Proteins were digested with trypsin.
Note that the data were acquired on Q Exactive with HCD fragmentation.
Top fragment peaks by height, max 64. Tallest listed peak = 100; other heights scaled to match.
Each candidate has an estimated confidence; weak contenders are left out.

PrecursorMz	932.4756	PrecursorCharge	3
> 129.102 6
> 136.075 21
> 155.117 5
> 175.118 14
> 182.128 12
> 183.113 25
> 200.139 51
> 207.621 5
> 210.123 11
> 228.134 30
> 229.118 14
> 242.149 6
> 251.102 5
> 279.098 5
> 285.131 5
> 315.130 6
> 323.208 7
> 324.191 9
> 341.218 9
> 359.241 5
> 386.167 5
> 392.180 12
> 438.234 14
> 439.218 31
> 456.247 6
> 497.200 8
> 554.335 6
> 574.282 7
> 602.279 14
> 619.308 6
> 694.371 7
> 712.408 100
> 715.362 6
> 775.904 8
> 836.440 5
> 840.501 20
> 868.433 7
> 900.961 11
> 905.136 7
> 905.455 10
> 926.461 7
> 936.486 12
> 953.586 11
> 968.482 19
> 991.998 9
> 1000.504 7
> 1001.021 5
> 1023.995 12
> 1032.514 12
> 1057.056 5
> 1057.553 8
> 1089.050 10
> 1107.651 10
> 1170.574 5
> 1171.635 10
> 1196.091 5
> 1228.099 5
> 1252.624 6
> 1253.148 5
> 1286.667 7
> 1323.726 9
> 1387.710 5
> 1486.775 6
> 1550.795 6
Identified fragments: {"136.075": "imm Y", "175.118": "y1", "200.139": "a2", "210.123": "b2-18", "228.134": "b2", "229.118": "int(LD)", "242.149": "int(LQ)", "251.102": "int(DY-28)", "279.098": "int(DY)", "315.130": "int(AEN)", "323.208": "b3-18", "324.191": "b3-17", "341.218": "b3", "359.241": "y3", "386.167": "int(AENA)", "392.180": "int(LDY)", "438.234": "b4-18", "439.218": "b4-17", "456.247": "b4", "602.279": "b5-17", "619.308": "b5", "694.371": "y12^2+", "712.408": "y6", "715.362": "b6-17", "775.904": "y13^2+", "836.440": "y15-64^2+", "840.501": "y7", "868.433": "y15^2+", "926.461": "precursor-18^3+", "936.486": "y17-64^2+", "953.586": "y8", "968.482": "y17^2+", "1023.995": "y18-17^2+", "1032.514": "y18^2+", "1057.056": "y19-64^2+", "1057.553": "y19-64^2+ isotope", "1089.050": "y19^2+", "1170.574": "y20^2+", "1196.091": "y21-64^2+", "1228.099": "y21^2+", "1550.795": "y13"}
First choice: QVLDYLQAENAYTDAM[Oxidation]LKPQQALR (confidence 99%)
PTMs: oxidation on M16
Molecular formula: C122H195N33O40S
Monoisotopic mass: 2794.3960 Da
Precursor mass error: +3.2 ppm
Share of listed intensity explained: 75%
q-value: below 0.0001
Precursor neutral mass: 2794.405 Da